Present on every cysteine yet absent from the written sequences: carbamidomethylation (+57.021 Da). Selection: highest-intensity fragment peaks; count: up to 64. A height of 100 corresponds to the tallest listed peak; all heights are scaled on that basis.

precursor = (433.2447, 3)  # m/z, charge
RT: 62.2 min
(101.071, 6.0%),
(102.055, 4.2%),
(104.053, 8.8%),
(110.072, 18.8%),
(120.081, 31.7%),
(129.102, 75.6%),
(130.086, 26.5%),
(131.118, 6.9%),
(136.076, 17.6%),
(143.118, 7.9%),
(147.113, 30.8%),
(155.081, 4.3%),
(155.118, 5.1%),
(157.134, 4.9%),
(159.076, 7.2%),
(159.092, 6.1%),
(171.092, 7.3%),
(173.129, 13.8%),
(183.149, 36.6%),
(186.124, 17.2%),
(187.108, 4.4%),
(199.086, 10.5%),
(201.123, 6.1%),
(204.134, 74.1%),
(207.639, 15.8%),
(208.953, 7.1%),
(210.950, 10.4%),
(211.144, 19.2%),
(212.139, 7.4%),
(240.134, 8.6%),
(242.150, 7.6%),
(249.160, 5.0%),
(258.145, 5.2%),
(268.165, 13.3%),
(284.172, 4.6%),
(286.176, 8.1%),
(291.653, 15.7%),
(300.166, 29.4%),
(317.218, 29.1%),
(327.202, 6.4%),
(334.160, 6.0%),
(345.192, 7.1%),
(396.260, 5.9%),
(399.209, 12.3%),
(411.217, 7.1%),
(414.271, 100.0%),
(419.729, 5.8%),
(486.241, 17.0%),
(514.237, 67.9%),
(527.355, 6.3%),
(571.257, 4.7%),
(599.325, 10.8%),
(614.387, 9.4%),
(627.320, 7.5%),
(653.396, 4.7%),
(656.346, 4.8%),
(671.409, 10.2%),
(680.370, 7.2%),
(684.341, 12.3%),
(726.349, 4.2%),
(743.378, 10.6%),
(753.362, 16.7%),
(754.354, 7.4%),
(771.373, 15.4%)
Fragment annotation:
129.102: y(1)-18
130.086: y(1)-17
147.113: y(1)
159.076: a(2)
173.129: int. SL-28
183.149: int. LP-28
186.124: y(2)-18
187.108: y(2)-17
201.123: int. SL
204.134: y(2)
207.639: y(4)^2
211.144: int. LP
240.134: int. LGS-18
258.145: int. LGS
268.165: int. PLG
317.218: y(3)
327.202: y(7)-18^2
334.160: b(7)-17^2
396.260: y(4)-18
399.209: int. ARGN
414.271: y(4)
486.241: a(5)
514.237: b(5)
527.355: y(5)
599.325: a(6)
614.387: y(6)
627.320: b(6)
653.396: y(7)-18
656.346: a(7)
671.409: y(7)
684.341: b(7)
743.378: a(8)
753.362: b(8)-18
754.354: b(8)-17
771.373: b(8)
Match: DARGNLGSLPLGK [very high, 99%]
Calculated monoisotopic mass: 1296.7150 Da
Precursor mass error: -2.1 ppm
Intensity explained: 72%
Backbone bonds with an ion: 8 of 12
Protein: Triple functional domain protein (Trio, Q0KL02)
Position in protein: 2439-2451
Stretches of unproven order: D1-N5

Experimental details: The sample derives from Mus musculus. Sample details: fraction: SAX fraction pH 11. Digestion enzyme: trypsin. The fragments were produced by HCD.